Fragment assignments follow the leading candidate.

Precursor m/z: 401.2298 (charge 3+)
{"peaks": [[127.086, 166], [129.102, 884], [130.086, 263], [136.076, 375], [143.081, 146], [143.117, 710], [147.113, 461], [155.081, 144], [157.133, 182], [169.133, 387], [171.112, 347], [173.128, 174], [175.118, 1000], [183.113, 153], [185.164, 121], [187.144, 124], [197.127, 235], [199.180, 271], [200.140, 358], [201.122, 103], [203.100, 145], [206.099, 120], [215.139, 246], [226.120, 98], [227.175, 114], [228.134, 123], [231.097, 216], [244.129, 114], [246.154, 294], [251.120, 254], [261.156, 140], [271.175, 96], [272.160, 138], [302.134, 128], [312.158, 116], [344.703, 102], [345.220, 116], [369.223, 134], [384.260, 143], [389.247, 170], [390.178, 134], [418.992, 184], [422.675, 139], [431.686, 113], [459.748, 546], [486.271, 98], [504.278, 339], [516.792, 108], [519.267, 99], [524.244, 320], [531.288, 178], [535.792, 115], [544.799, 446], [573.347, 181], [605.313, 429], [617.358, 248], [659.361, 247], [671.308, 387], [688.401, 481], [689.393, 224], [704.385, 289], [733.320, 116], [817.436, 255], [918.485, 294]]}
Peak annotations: 147.113 y1, 261.156 y2, 389.247 y3, 504.278 y4, 617.358 y5, 688.401 y6, 344.703 y6^2+, 817.436 y7, 918.485 y8, 459.748 y8^2+, 544.799 y10^2+, 171.112 b2, 129.102 y1-H2O, 130.086 y1-NH3, 244.129 y2-NH3, 486.271 y4-H2O, 535.792 y10-H2O^2+, 143.117 a2, 272.160 int GLT, 302.134 int TEA
Candidate: LGLTEAIDKNK (confident, 99%)
Modified residues: none | Elemental formula: C52H92N14O18 | Backbone bonds with an ion: 10 of 10 | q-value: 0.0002 | Observed mass: 1200.668 Da | Specificity: one end was not made by the enzyme | Stretches of unproven order: none

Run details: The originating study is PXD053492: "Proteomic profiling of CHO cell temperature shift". Organism(s): Cricetulus griseus. Experimental condition: strain: CHO-K1 (monoclonal antibody producing); material: cells; medium: SFM-II; treatment: 37 °C (no shift). Protein digestion was performed with trypsin. Spectra were acquired by HCD fragmentation; the instrument was Orbitrap Eclipse.